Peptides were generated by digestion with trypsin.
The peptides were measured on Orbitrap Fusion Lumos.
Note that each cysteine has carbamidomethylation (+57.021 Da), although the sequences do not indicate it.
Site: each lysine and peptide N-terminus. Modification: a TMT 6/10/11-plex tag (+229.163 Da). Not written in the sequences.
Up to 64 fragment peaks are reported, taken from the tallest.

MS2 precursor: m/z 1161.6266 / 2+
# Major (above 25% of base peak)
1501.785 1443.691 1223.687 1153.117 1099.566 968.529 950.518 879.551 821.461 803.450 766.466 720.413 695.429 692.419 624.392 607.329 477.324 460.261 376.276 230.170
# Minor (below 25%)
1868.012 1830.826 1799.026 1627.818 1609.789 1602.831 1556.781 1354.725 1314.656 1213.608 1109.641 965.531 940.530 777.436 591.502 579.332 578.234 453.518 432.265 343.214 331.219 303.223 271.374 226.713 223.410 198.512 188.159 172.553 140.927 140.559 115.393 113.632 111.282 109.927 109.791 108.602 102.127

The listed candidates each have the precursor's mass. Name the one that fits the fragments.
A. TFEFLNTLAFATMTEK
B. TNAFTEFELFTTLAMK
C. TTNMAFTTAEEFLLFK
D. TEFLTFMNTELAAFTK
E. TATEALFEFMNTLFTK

D, i.e. TEFLTFMNTELAAFTK. Matching b and y ions: 3 for A, 2 for B, 3 for C, 23 for D and 4 for E.

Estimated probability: 0.99
Peaks accounted for: 376.276 y1 +K | 477.324 y2 +T | 624.392 y3 +F | 695.429 y4 +A | 766.466 y5 +A | 879.551 y6 +L | 1109.641 y8 +TE | 1223.687 y9 +N | 1354.725 y10 +M | 1501.785 y11 +F | 1602.831 y12 +T | 331.219 b1 +T | 460.261 b2 +E | 607.329 b3 +F | 720.413 b4 +L | 821.461 b5 +T | 968.529 b6 +F | 1099.566 b7 +M | 1213.608 b8 +N | 1314.656 b9 +T | 1443.691 b10 +E | 1556.781 b11 +L | 1627.818 b12 +A | 803.450 b5-H2O | 950.518 b6-H2O | 303.223 a1 | 432.265 a2 | 579.332 a3 | 692.419 a4 | 940.530 a6 | 1153.117 prec-NH3(2+) | 230.170 whole tag